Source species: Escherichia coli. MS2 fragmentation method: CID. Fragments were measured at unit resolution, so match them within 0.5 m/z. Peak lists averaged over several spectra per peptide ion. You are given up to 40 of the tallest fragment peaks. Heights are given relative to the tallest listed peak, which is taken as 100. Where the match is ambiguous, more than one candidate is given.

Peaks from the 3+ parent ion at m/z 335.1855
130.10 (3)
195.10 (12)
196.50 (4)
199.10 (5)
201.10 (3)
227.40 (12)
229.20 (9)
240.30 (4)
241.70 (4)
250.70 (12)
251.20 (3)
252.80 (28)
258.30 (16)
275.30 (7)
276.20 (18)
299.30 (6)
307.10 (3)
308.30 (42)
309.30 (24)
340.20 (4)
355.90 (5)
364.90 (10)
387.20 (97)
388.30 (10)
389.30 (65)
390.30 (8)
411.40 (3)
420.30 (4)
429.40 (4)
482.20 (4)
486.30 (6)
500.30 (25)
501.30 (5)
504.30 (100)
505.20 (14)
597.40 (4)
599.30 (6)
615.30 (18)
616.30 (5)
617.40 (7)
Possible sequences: {"RTELDIEK": 0.99}
PTMs: none | Formula: C42H74N12O16 | Protein's organism: Escherichia coli | Order not shown by the fragments: R1-E3
Assigned peaks: [(276.20, "y2"), (389.30, "y3"), (195.10, "y3^2"), (504.30, "y4"), (252.80, "y4^2"), (617.40, "y5"), (387.20, "b3"), (500.30, "b4"), (250.70, "b4^2"), (615.30, "b5"), (308.30, "b5^2"), (429.40, "b7^2"), (486.30, "y4-18"), (258.30, "b2 or y2-18"), (364.90, "b6^2 or y6-18^2"), (388.30, "b3 13C"), (390.30, "y3 13C"), (501.30, "b4 13C"), (505.20, "y4 13C"), (616.30, "b5 13C")]